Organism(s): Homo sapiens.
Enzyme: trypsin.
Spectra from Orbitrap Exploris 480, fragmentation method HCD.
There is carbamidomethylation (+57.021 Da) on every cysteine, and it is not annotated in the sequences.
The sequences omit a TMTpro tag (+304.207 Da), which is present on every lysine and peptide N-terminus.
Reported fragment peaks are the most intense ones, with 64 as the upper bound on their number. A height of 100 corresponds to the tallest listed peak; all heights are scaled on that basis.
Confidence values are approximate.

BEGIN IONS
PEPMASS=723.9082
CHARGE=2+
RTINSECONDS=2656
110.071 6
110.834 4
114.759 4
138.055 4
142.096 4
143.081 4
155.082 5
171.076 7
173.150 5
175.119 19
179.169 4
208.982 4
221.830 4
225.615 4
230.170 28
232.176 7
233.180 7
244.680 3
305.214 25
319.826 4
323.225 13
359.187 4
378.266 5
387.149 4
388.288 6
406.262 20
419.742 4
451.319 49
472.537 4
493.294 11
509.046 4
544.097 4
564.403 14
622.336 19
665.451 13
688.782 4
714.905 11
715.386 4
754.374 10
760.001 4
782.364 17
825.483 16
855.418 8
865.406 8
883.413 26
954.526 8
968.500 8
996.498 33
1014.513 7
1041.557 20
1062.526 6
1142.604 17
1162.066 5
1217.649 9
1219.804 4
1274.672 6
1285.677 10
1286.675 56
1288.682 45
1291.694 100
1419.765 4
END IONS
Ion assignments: intact tag at 305.214 | a1 at 378.266 | b1 at 406.262 | y1 at 451.319 | b2 at 493.294 | y2 at 564.403 | b3 at 622.336 | y3 at 665.451 | precursor-H2O²⁺ at 714.905 | a4 at 754.374 | b4 at 782.364 | y4 at 825.483 | a5 at 855.418 | b5-H2O at 865.406 | b5 at 883.413 | y5 at 954.526 | a6 at 968.500 | b6 at 996.498 | y6 at 1041.557
Likeliest peptide: TSQ(+0.98)CTLK
Match confidence: 0.99
Could also be: none found
Modifications: deamidation on Q3 | Molecular formula: C49[13C]14H109N11[15N]4O20S | Monoisotopic mass: 1445.8045 Da | Intensity explained: 42% | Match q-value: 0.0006 | Observed mass: 1445.802 Da | Order taken from the database: none